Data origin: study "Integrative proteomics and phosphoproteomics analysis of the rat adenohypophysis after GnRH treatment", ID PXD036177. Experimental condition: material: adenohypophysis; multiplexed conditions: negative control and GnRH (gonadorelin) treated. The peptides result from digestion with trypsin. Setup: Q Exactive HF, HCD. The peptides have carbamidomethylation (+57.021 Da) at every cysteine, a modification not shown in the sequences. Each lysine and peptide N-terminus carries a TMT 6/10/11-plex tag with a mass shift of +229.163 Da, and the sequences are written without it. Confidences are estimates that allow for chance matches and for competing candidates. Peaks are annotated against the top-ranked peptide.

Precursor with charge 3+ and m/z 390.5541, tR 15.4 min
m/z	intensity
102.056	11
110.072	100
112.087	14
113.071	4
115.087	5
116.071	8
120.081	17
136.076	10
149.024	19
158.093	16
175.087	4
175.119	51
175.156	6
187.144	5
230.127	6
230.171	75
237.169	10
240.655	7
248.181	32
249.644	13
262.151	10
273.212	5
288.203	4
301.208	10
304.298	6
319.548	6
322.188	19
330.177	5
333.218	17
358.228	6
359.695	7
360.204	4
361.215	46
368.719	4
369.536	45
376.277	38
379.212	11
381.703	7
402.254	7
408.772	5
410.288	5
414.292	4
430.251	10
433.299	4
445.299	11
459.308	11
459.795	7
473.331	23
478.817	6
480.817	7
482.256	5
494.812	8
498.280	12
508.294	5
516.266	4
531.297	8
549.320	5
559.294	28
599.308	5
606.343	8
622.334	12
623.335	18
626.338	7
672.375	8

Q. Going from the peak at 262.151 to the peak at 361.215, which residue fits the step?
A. A difference of 99.064 is observed; it matches valine (V), residue mass 99.068.

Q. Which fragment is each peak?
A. 175.119: y1; 262.151: y2; 361.215: y3; 498.280: y4; 249.644: y4++; 301.208: b1; 430.251: b2; 559.294: b3; 672.375: b4; 158.093: y1-NH3; 273.212: a1; 402.254: a2; 531.297: a3; 102.056: immonium E; 110.072: immonium H; 112.087: immonium R-NH3; 230.171: cleaved tag

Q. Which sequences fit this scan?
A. AEEIHVSR
How sure: very strong
Other candidates: none

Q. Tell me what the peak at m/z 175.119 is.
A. m/z 175.119 is identified as y1, representing the last residue (R), charge 1+.

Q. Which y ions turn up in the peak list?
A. y1, y2, y3 and y4.